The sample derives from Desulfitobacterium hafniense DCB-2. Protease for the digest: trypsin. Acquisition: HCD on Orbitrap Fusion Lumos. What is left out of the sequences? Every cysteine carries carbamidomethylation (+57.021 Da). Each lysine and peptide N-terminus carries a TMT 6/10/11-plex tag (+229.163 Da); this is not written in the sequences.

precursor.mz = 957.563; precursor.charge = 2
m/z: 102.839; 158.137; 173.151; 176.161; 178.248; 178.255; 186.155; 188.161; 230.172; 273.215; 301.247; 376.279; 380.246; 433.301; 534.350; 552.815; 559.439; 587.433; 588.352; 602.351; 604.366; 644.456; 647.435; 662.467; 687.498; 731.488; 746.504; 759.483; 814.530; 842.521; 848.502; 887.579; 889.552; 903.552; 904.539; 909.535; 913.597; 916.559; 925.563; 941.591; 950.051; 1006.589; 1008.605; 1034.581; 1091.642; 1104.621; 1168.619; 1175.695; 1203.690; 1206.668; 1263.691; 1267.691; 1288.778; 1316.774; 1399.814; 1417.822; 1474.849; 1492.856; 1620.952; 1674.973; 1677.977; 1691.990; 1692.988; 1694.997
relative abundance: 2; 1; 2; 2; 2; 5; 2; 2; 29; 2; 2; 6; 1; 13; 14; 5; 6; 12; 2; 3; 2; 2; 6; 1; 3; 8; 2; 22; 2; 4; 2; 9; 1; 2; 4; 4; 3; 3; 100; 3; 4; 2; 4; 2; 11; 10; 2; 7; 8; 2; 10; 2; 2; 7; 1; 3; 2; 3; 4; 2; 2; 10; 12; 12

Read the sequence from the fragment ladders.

Precursor m/z 957.563, charge 2+, neutral mass 1913.111 Da.

Stepping through the y ions from the C-terminus, beginning from water plus a proton (19.018):
y1 376.279: +357.261 = K(+229.16)
y2 433.301: +57.022 = G
y3 534.350: +101.049 = T
y4 647.435: +113.085 = L/I
y5 746.504: +99.069 = V
y6 909.535: +163.031 = M(+31.99)
y7 1008.605: +99.070 = V
Step from the final y ion to the whole peptide (MH+): 905.51 = an unread stretch

b series, reading in from the N-terminus, initial value a proton (1.007):
b1 587.433: +586.426 = K(+229.16) with the terminal +229.16
b2 644.456: +57.023 = G
b3 759.483: +115.027 = D
b(n) 1168.619: +409.136 = an unread stretch
b(n) 1267.691: +99.072 = V

Joining the ladders at b 759.483 and y 1008.605: 147.04 = M(+15.99)

Peptide matched to the spectrum: KGDM(ox)VM(diox)VITGK, computed mass 1913.093 Da. The ladders do not distinguish L from I.

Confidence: 0.90
Assignments:
| m/z | ion |
|---|---|
| 230.172 | whole tag |
| 376.279 | y1 |
| 433.301 | y2 |
| 534.350 | y3 |
| 559.439 | a1 |
| 587.433 | b1 |
| 644.456 | b2 |
| 647.435 | y4 |
| 731.488 | a3 |
| 746.504 | y5 |
| 759.483 | b3 |
| 842.521 | b4-CH4SO |
| 909.535 | y6 |
| 925.563 | precursor-CH4SO(2+) |
| 941.591 | b5-CH4SO |
| 1008.605 | y7 |
| 1091.642 | y8-CH4SO |
| 1104.621 | b6-CH4SO |
| 1168.619 | b6 |
| 1203.690 | b7-CH4SO |
| 1206.668 | y9-CH4SO |
| 1263.691 | y10-CH4SO |
| 1267.691 | b7 |
| 1316.774 | b8-CH4SO |
| 1417.822 | b9-CH4SO |
| 1474.849 | b10-CH4SO |